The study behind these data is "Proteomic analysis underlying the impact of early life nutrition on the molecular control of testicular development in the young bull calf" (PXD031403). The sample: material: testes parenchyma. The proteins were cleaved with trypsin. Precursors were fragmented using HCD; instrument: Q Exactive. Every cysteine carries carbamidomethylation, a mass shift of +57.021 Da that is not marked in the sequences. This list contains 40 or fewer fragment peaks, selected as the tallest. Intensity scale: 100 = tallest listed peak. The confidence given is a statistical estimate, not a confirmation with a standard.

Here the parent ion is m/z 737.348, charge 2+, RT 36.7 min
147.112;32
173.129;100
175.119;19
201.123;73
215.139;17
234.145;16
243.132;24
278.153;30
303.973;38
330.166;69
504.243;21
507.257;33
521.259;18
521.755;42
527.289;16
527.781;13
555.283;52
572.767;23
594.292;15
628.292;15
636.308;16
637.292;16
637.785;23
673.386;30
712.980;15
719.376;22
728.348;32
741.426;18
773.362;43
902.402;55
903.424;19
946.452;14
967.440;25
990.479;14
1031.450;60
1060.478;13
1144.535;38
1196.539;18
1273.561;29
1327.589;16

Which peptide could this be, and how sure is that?
SLELEEHETQMK
Posterior probability: 0.99

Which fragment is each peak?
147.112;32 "y1"
173.129;100 "a2"
175.119;19 "?"
201.123;73 "b2"
215.139;17 "internal-LE-CO"
234.145;16 "?"
243.132;24 "internal-LE"
278.153;30 "y2"
303.973;38 "?"
330.166;69 "b3"
504.243;21 "?"
507.257;33 "y4"
521.259;18 "?"
521.755;42 "?"
527.289;16 "?"
527.781;13 "?"
555.283;52 "?"
572.767;23 "y9²⁺"
594.292;15 "?"
628.292;15 "y10-H2O²⁺"
636.308;16 "y5"
637.292;16 "y10²⁺"
637.785;23 "?"
673.386;30 "?"
712.980;15 "?"
719.376;22 "?"
728.348;32 "precursor-H2O²⁺"
741.426;18 "?"
773.362;43 "y6"
902.402;55 "y7"
903.424;19 "?"
946.452;14 "?"
967.440;25 "b8"
990.479;14 "?"
1031.450;60 "y8"
1060.478;13 "?"
1144.535;38 "y9"
1196.539;18 "b10"
1273.561;29 "y10"
1327.589;16 "b11"

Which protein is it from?
General transcription factor 3C polypeptide 6 (GTF3C6, A0AAA9S5P6), residues 183 to 194.

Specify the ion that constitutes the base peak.
For m/z 173.129, the assignment is a2: the first 2 residues (SL), charge 1+, minus CO.

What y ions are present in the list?
y1, y2, y4, y5, y6, y7, y8, y9 and y10.